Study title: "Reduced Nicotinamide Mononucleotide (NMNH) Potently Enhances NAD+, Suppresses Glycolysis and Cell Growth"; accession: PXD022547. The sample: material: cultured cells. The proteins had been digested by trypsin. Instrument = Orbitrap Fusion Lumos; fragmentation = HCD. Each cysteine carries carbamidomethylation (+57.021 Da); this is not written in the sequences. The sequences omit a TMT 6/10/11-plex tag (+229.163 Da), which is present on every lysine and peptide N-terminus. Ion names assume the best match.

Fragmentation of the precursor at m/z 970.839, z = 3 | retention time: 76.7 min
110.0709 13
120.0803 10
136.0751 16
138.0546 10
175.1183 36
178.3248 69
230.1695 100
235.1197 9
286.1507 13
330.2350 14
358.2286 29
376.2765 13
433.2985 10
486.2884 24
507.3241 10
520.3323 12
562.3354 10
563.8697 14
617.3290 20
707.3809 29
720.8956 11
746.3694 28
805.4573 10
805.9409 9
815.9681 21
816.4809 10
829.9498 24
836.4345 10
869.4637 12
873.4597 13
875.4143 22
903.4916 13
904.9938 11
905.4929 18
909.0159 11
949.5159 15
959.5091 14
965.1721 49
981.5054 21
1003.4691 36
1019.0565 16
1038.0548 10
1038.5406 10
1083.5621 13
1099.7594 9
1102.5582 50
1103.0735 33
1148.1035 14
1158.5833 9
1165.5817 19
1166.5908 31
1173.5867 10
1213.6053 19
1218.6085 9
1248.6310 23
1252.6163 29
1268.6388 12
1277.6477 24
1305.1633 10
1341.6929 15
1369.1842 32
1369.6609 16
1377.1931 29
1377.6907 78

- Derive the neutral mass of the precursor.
  In daltons, 2909.495, from (m/z − 1.00728) × 3.

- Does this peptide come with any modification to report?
  The answer is no.

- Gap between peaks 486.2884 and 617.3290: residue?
  The interval measures 131.0406 and matches methionine (M), residue mass 131.0405.

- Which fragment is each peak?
  175.1183,y1 +R
707.3809,y5
836.4345,y6 +E
949.5159,y7 +L
1165.5817,y9 +SE
1252.6163,y10 +S
869.4637,y12 2+ +QK
904.9938,y13 2+ +A
358.2286,b1 +Q
486.2884,b2 +Q
617.3290,b3 +M
746.3694,b4 +E
875.4143,b5 +E
1003.4691,b6 +Q
1102.5582,b7 +V
1173.5867,b8 +A
829.9498,b10 2+ +QK
873.4597,b11 2+ +S
981.5054,b13 2+ +SE
1038.0548,b14 2+ +L
1166.5908,b16 2+ +EQ
286.1507,y2-NH3
1268.6388,y19-NH3 2+
330.2350,a1
965.1721,precursor-NH3 3+
136.0751,imm. Y
230.1695,intact tag
905.4929,y13 2+ isotope

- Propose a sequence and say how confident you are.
  QQMEEQVAQKSSELEQYLQR
Probability correct: 0.99
Alternative assignments: none

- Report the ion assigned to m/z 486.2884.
  The ion b2 accounts for m/z 486.2884: the first 2 residues (QQ), charge 1+.

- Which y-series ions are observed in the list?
  y1, y5, y6, y7, y9, y10, y12 and y13.

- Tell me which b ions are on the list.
  b1, b2, b3, b4, b5, b6, b7, b8, b10, b11, b13, b14 and b16.

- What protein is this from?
  Switch-associated protein 70 (SWAP70, Q9UH65), residues 399 to 418.